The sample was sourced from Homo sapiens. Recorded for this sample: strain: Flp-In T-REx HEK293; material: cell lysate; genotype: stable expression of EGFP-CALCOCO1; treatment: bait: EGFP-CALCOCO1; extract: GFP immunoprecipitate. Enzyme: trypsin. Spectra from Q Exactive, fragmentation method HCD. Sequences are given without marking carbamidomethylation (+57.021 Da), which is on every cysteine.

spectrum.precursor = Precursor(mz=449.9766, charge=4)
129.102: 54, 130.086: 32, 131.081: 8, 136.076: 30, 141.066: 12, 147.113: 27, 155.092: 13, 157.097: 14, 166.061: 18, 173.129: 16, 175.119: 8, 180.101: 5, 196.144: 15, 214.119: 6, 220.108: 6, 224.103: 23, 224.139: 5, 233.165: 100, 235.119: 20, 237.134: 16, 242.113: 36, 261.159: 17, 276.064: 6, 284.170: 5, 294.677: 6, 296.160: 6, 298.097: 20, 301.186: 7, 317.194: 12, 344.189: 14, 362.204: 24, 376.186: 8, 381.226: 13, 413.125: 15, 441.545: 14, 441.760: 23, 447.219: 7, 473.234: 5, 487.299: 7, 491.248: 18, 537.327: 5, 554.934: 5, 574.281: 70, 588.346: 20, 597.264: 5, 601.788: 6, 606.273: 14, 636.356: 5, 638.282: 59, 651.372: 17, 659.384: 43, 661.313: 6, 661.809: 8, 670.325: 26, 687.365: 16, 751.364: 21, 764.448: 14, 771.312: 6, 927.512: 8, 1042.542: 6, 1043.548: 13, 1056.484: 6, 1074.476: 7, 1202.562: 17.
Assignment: VGTTVHCDYLNRPHK
P(correct): 0.99
Calculated monoisotopic mass: 1795.8788 Da
Intensity explained: 28%
Backbone bonds with an ion: 11 of 14
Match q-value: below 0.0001
Neutral mass: 1795.877 Da
Assignments:
147.113 y1
284.170 y2
381.226 y3
537.327 y4
651.372 y5
764.448 y6
927.512 y7
1042.542 y8
1202.562 y9
601.788 y9++
670.325 y10++
447.219 y10+++
157.097 b2
130.086 y1-NH3
661.313 y10-H2O++
661.809 y10-NH3++
129.102 a2
413.125 int. HCD
136.076 imm. Y